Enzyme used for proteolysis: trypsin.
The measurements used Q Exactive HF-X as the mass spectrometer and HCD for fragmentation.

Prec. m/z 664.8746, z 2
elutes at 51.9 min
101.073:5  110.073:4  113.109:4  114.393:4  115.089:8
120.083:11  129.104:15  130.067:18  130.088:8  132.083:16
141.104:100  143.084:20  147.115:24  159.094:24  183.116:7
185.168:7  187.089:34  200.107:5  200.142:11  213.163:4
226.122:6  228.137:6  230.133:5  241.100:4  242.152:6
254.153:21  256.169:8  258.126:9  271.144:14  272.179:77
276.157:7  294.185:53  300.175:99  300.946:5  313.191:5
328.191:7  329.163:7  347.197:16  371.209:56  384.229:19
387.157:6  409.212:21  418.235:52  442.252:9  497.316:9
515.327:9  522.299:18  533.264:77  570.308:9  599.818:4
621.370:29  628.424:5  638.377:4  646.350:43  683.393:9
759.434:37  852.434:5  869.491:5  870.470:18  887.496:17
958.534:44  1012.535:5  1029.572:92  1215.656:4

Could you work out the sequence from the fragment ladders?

The precursor sits at m/z 664.8746 with charge 2+, so the neutral mass is 1327.735 Da.

y series (read from the C-terminus; start 19.018, water plus a proton):
y1 147.115: +128.097 = K
y2 276.157: +129.042 = E
y3 347.197: +71.040 = A
y4 418.235: +71.038 = A
y5 533.264: +115.029 = a gap consistent with D
y6 646.350: +113.086 = L/I
y7 759.434: +113.084 = L/I
y8 887.496: +128.062 = Q
y9 958.534: +71.038 = A
y10 1029.572: +71.038 = A
y11 1215.656: +186.084 = W
From the last y ion to the whole peptide (MH+): 113.09 = L/I

b ladder as read from the N-terminus, with a proton (1.007) as the base:
b2 300.175: +299.168 = tentatively L/I + W, order unknown
b3 371.209: +71.034 = A
b4 442.252: +71.043 = A
b5 570.308: +128.056 = Q
b6 683.393: +113.085 = L/I

These steps get as far as LWAAQLL[115.029]AAEK, leaving the gaps open. L = Leu or Ile.

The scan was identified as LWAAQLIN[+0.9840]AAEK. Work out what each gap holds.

115.029: N[+0.9840], 115.027 by calculation
Whole peptide: calculated 1327.714 Da, measured 1327.735.

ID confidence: high
Peak identities: b2 = 300.175, y10 = 1029.572, a2 = 272.179, y5 = 533.264, b3 = 371.209, y4 = 418.235, y9 = 958.534, y6 = 646.350, y7 = 759.434, imm(W) = 159.094, y1 = 147.115, int. AA = 143.084, int. AAQL = 384.229, y8-NH3 = 870.470, y8 = 887.496, y3 = 347.197, y1-H2O = 129.104, int. AAQ = 271.144, b5 = 570.308, int. WA = 258.126, b4 = 442.252, b6 = 683.393, y1-NH3 = 130.088, int. AA-CO = 115.089, int. WAA = 329.163, y2 = 276.157, int. N[+0.9840]AAE = 387.157, int. QL = 242.152, int. AQL = 313.191, int. WA-CO = 230.133, int. AQ = 200.107, imm(Q) = 101.073, y8-H2O = 869.491, y11 = 1215.656, y11-NH3^2 = 599.818